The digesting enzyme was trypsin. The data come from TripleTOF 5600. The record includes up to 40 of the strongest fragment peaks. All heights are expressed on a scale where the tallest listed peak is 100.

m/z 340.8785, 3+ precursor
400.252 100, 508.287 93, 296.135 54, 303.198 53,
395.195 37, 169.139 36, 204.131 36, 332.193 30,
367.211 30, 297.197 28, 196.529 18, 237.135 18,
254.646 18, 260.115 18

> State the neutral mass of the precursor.
1019.614 Da, calculated as (m/z − 1.00728) × 3.

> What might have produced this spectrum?
GTHVIIPVGK, 99%

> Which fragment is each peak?
y2	204.131
int(HV)	237.135
b5^2	254.646
b3	296.135
y3	303.198
b4	395.195
y4	400.252
b5	508.287

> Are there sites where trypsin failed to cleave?
It has none.

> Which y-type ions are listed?
y2, y3 and y4.

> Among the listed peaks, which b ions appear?
b3, b4 and b5.

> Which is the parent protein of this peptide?
Protein-glutamine gamma-glutamyltransferase K (Tgm1, Q9JLF6), residues 177 to 186.